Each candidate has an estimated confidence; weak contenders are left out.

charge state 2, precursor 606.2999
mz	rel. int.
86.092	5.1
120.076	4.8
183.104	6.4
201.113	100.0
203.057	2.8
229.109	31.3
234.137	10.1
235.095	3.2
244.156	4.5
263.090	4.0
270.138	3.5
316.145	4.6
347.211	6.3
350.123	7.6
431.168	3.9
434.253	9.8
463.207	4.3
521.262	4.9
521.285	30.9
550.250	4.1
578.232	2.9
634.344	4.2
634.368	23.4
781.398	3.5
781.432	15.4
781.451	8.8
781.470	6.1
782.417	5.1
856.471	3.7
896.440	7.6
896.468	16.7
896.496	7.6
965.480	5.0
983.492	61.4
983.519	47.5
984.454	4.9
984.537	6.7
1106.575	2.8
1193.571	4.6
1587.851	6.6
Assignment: DLSDFLSSLSK (confidence 99%)
Elemental formula: C53H86N12O20
Intensity explained: 38%
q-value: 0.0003
Taxon: Helicobacter pylori
Precursor neutral mass: 1210.585 Da
Residues whose order the peaks leave open: D1-L2, S8-L9, S10-K11
Matched peaks: 983.49 -> y9; 521.29 -> y5; 634.37 -> y6; 896.47 -> y8; 781.43 -> y7; 234.14 -> y2; 434.25 -> y4; 965.48 -> y9-18; 120.08 -> immonium F; 316.15 -> b3; 431.17 -> b4; 578.23 -> b5

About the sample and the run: The sample: organism: Helicobacter pylori. Cleaved with trypsin.